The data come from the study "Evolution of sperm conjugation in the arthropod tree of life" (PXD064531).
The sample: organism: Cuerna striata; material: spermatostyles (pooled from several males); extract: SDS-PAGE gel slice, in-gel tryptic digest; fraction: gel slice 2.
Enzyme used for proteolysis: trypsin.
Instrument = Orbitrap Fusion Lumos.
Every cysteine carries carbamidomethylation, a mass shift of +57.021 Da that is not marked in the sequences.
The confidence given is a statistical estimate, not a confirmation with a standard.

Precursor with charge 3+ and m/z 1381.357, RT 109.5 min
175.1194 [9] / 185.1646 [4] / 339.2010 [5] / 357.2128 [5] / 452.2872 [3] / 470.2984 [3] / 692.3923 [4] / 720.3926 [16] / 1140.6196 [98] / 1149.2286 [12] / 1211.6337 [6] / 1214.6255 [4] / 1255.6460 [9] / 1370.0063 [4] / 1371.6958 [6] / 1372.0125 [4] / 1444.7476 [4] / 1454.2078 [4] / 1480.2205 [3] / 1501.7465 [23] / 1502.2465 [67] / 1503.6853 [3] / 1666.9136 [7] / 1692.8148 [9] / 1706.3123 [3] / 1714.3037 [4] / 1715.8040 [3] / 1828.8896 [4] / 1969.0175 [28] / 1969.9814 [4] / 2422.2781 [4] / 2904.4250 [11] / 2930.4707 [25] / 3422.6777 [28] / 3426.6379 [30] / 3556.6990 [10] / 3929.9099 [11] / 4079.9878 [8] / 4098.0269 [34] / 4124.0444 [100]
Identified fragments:
175.1194 → y1
185.1646 → a2
339.2010 → b4-H2O
357.2128 → b4
452.2872 → b5-H2O
470.2984 → b5
692.3923 → a7
720.3926 → b7
1140.6196 → y9
1211.6337 → y22++
1255.6460 → y10
1501.7465 → b28++
1502.2465 → b28++ M+1
1666.9136 → y14
1969.0175 → y17
2422.2781 → y22
3422.6777 → y30
3556.6990 → y31-NH3
3929.9099 → y35
Proposed peptide: LVGSIVEPYYQYQSAPGAVETNSAALRDPVFYQFIAR and a sodium ion in place of a proton (+21.982 Da), position not fixed by the fragments (confidence 0.40)
Measured neutral mass: 4141.049 Da